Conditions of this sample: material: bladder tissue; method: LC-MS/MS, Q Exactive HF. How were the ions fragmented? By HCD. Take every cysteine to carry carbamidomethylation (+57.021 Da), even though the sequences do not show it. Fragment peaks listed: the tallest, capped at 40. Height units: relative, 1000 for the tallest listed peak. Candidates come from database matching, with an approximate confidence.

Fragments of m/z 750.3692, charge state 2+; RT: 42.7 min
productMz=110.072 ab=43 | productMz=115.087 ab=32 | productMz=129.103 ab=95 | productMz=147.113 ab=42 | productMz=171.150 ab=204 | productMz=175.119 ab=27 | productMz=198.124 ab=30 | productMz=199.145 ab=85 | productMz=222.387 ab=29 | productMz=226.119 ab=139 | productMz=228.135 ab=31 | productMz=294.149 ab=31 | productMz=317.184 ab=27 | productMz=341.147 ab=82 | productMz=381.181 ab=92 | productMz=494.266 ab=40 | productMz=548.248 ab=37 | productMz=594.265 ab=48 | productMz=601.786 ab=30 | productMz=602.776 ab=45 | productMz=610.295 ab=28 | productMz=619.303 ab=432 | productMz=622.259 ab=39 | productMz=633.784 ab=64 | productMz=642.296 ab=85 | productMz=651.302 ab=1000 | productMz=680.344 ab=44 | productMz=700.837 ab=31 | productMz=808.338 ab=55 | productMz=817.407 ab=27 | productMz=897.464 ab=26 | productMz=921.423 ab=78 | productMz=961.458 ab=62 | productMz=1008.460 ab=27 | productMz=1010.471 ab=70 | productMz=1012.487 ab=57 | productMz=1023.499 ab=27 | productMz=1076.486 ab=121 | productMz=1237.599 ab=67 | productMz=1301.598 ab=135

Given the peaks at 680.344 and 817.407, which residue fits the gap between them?
The spacing of 137.063 matches histidine (H), whose residue mass is 137.059.

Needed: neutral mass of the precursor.
Applying (m/z − 1.00728) × 2 yields 1498.724 Da.

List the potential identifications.
VVPQDGSHWLSM(+15.99)K
Estimated confidence: very high

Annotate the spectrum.
110.07: immonium H
129.10: y1-H2O
147.11: y1
171.15: a2
198.12: int PQ-CO
199.15: b2
226.12: int PQ
294.15: y2
317.18: y3-CH4SO
341.15: int PQD
381.18: y3
494.27: y4
594.27: y10-NH3^2
602.78: y10^2
619.30: y11-CH4SO^2
622.26: int PQDGSH
642.30: y11-H2O^2
651.30: y11^2
680.34: y5
700.84: y12^2
817.41: y6
897.46: y8-CH4SO
961.46: y8
1012.49: y9-CH4SO
1076.49: y9
1237.60: y11-CH4SO
1301.60: y11

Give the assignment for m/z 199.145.
At m/z 199.145 the ion is b2, which denotes the first 2 residues (VV), charge 1+.